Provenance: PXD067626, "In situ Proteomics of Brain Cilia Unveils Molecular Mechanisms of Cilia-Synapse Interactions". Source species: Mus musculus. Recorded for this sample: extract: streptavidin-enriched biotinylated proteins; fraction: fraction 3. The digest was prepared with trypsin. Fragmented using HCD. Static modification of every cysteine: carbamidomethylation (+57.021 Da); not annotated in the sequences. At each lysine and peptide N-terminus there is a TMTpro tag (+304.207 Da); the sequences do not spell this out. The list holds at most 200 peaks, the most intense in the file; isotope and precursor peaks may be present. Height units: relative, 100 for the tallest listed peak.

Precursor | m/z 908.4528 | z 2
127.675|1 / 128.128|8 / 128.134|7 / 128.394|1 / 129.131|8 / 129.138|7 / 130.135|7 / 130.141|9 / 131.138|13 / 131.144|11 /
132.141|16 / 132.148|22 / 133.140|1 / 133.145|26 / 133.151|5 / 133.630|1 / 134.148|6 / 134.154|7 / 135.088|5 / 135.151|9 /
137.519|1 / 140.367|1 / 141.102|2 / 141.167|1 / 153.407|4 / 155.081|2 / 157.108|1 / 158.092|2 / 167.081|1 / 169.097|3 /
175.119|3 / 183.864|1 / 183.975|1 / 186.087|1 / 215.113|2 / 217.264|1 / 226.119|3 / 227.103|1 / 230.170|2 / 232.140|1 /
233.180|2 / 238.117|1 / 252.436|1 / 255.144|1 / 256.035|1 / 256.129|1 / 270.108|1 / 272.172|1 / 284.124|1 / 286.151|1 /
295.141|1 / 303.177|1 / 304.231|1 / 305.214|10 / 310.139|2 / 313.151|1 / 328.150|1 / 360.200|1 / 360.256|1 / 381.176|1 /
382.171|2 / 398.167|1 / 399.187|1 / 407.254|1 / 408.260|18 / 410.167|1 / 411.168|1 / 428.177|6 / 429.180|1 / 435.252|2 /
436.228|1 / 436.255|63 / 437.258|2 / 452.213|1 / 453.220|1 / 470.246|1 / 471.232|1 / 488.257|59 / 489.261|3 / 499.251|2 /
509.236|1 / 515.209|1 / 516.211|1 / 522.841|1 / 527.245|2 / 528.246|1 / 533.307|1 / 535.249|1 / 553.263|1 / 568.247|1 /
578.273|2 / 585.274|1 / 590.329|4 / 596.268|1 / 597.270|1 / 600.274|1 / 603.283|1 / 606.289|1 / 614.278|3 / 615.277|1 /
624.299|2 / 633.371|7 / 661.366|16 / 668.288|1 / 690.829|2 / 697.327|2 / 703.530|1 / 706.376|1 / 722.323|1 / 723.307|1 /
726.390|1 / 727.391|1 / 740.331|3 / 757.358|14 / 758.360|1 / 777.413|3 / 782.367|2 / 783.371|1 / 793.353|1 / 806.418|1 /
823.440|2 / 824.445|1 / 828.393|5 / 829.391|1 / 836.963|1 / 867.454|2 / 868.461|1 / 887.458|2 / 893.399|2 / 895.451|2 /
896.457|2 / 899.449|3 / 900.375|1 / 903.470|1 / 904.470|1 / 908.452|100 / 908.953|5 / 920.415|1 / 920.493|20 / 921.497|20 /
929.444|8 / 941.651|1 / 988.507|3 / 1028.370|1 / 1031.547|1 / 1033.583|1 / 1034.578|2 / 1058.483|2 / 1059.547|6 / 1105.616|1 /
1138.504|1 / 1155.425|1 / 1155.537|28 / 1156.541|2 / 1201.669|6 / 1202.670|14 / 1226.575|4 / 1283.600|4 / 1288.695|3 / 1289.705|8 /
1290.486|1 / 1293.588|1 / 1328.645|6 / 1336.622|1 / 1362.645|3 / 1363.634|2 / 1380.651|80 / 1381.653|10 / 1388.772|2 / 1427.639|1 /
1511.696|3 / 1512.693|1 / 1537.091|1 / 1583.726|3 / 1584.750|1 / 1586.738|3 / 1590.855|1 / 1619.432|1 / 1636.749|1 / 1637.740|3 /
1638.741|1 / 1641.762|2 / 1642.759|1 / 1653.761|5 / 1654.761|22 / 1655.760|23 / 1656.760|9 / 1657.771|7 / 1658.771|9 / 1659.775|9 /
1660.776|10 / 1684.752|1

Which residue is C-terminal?
Arginine (R)

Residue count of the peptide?
17 amino acid residues.

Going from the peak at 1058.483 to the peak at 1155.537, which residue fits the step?
Observed difference: 97.054. Matching residue: proline (P). Residue mass: 97.053.

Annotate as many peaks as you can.
175.12 (y1+), 232.14 (y2+), 303.18 (y3+), 360.20 (y4+), 488.26 (y6+), 603.28 (y7+), 757.36 (y9+), 828.39 (y10+), 929.44 (y11+), 1058.48 (y12+), 1155.54 (y13+), 578.27 (y13++), 1226.58 (y14+), 1283.60 (y15+), 1380.65 (y16+), 690.83 (y16++), 436.26 (b1+), 533.31 (b2+), 590.33 (b3+), 661.37 (b4+), 887.46 (b6+), 988.51 (b7+), 1059.55 (b8+), 1328.65 (b11+), 1584.75 (b15+), 157.11 (y1-H2O+), 158.09 (y1-NH3+), 215.11 (y2-NH3+), 286.15 (y3-NH3+), 471.23 (y6-NH3+), 585.27 (y7-H2O+), 740.33 (y9-NH3+), 1138.50 (y13-NH3+), 1362.65 (y16-H2O+), 408.26 (a1+), 633.37 (a4+), 1031.55 (a8+), 899.45 (p-H2O++), 908.45 (p++), 141.10 (int AP-CO), 155.08 (int PG), 169.10 (int AP), 186.09 (int GAG), 226.12 (int PGA), 227.10 (int PE), 270.11 (int PGD), 310.14 (int PET-H2O), 328.15 (int PET), 398.17 (int PGDGA), 399.19 (int APET), 452.21 (int PGAPE), 553.26 (int PGAPET), 305.21 (cleaved tag), 128.13 (reporter), 128.13 (reporter), 129.13 (reporter), 129.14 (reporter), 130.14 (reporter), 130.14 (reporter), 131.14 (reporter), 131.14 (reporter), 132.14 (reporter), 132.15 (reporter), 133.14 (reporter), 133.15 (reporter), 133.15 (reporter), 134.15 (reporter), 134.15 (reporter), 135.15 (reporter), 437.26 (b1+ isotope), 453.22 (int PGAPE isotope), 489.26 (y6+ isotope), 758.36 (y9+ isotope), 829.39 (y10+ isotope), 908.95 (p++ isotope), 1156.54 (y13+ isotope), 1381.65 (y16+ isotope)

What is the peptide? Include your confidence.
MPGAPETAPGDGAGAGR (0.99)